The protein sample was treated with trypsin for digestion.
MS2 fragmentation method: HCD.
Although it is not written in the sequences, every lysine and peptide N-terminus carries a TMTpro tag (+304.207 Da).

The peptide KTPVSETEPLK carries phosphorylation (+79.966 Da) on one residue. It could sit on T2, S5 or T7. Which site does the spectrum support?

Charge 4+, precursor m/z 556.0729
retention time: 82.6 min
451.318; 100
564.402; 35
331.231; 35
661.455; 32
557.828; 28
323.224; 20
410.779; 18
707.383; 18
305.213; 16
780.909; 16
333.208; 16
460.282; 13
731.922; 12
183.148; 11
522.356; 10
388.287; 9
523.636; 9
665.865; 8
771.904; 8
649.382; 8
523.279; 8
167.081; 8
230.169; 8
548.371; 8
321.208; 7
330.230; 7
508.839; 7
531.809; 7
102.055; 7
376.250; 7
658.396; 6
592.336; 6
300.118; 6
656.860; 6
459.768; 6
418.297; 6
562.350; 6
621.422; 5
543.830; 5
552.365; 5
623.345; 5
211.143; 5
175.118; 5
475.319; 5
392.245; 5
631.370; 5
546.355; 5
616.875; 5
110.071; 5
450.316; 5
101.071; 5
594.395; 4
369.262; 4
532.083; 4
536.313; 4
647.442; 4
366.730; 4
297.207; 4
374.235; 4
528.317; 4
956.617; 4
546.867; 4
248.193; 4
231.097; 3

Position of the modification: T2. Written out: KT[Phospho]PVSETEPLK. The evidence from b2++ at 459.768 and b4++ at 557.828 fits T2 and not S5. For b2++ at 459.768, b4++ at 557.828 and b6++ at 665.865, T2 gives a match and placement on T7 gives none.

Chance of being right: 99%
Annotation: imm(E) (102.055), int PL-CO (183.148), int PL (211.143), int ET (231.097), cleaved tag (305.213), y3++ (331.231), b1++ (369.262), b2-H3PO4++ (410.779), y1 (451.318), b2++ (459.768), b4-H3PO4++ (508.839), b4++ (557.828), y2 (564.402), b5-H2O++ (592.336), b6-H3PO4++ (616.875), b6-H2O++ (656.860), y3 (661.455), b6++ (665.865), b7-H2O++ (707.383), b8-H3PO4++ (731.922), b8-H2O++ (771.904), b8++ (780.909)